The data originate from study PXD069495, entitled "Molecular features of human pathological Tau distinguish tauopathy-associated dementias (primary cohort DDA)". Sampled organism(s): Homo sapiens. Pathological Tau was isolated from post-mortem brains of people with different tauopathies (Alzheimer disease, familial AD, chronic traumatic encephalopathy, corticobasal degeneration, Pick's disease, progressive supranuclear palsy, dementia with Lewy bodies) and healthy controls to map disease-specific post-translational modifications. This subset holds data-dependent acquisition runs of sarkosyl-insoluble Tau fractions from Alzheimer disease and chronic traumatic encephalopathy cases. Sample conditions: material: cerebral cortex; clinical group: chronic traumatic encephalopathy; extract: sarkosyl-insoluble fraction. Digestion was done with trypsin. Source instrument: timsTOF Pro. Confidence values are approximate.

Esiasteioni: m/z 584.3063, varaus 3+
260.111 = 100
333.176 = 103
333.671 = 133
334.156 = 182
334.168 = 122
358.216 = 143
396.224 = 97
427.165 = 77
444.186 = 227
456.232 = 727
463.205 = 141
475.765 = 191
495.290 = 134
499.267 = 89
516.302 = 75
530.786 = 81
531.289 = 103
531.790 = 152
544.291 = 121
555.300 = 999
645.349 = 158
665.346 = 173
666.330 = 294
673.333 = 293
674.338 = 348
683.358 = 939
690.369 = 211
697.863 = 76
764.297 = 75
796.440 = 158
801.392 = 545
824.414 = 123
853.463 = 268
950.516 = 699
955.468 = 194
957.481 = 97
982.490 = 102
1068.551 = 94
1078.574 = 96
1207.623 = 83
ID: PLFWEQPGLQVGSHR
Probability correct: 0.99
Theoretical neutral mass: 1749.8951 Da
Bonds covered: 9 of 14
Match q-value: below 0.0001
Protein's organism: Homo sapiens
Precursor neutral mass: 1749.897 Da
Labelled peaks: [(456.232, "y4"), (555.300, "y5"), (683.358, "y6"), (796.440, "y7"), (853.463, "y8"), (950.516, "y9"), (475.765, "y9(2+)"), (1078.574, "y10"), (1207.623, "y11"), (358.216, "b3"), (544.291, "b4"), (673.333, "b5"), (801.392, "b6"), (955.468, "b8"), (1068.551, "b9"), (665.346, "y6-18"), (666.330, "y6-17"), (333.176, "y6-18(2+)"), (333.671, "y6-17(2+)"), (530.786, "y10-18(2+)"), (334.156, "internal FW"), (396.224, "internal QPGL"), (444.186, "internal WEQ"), (495.290, "internal PGLQV"), (531.289, "y10-18(2+) isotope")]